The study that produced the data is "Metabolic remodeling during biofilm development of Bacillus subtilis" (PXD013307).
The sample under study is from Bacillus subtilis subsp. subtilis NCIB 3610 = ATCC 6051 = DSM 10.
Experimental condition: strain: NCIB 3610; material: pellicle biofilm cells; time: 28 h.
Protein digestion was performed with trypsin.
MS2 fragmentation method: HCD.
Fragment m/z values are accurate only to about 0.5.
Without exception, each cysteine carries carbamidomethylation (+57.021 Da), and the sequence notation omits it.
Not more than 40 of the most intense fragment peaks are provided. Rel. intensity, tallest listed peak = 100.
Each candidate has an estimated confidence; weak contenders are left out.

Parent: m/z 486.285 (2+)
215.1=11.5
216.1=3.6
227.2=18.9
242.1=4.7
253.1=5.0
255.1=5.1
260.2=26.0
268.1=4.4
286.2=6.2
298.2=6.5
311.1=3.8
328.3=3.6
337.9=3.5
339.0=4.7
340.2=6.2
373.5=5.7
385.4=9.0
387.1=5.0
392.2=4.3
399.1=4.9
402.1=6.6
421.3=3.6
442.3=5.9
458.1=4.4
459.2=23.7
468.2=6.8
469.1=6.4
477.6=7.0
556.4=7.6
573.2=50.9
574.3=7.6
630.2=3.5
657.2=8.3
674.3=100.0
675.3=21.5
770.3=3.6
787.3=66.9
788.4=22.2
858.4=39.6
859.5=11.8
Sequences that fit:
  IAITNGGGIR - confident
Molecular formula: C41H74N14O13; Theoretical neutral mass: 970.5560 Da; Protein match: Trifunctional nucleotide phosphoesterase protein YfkN (yfkN, O34313); Position in protein: 1019-1028; Measured neutral mass: 970.555 Da; Residues whose order the peaks leave open: G7-R10
Peak assignments:
402.1,y4
459.2,y5
573.2,y6
674.3,y7
787.3,y8
858.4,y9
298.2,b3
399.1,b4
657.2,y7-NH3
770.3,y8-NH3
385.4,y8-H2O++
574.3,y6 isotope
675.3,y7 isotope
788.4,y8 isotope
859.5,y9 isotope